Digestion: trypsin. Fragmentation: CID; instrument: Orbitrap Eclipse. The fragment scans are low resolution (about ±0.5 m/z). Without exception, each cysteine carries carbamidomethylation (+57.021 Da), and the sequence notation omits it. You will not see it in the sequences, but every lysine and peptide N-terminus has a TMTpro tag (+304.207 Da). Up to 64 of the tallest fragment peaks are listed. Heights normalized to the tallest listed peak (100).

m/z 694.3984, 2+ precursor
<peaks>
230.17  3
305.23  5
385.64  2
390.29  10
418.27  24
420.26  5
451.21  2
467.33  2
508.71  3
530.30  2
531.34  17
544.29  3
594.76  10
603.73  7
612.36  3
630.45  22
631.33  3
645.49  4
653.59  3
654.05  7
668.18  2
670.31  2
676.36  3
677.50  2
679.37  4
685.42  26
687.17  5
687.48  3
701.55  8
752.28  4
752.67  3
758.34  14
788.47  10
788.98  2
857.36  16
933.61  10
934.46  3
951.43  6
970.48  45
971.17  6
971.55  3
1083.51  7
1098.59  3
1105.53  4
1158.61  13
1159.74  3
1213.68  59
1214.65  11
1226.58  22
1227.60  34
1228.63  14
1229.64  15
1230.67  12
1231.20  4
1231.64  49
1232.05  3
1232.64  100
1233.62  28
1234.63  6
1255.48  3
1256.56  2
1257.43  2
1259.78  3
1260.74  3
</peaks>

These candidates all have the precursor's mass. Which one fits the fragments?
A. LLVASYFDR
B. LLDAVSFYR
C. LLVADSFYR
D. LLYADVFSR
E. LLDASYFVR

Answer: A
Matched b and y ions stand at 12 for A, 5 for B, 9 for C, 6 for D and 5 for E.

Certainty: confident
Interpreted peaks:
m/z 758.34: y6
m/z 857.36: y7
m/z 970.48: y8
m/z 418.27: b1
m/z 531.34: b2
m/z 630.45: b3
m/z 701.55: b4
m/z 788.47: b5
m/z 951.43: b6
m/z 1098.59: b7
m/z 1213.68: b8
m/z 670.31: y5-NH3
m/z 612.36: b3-H2O
m/z 933.61: b6-H2O
m/z 390.29: a1
m/z 685.42: p-H2O^2+
m/z 631.33: b3 isotope
m/z 934.46: b6-H2O isotope
m/z 1214.65: b8 isotope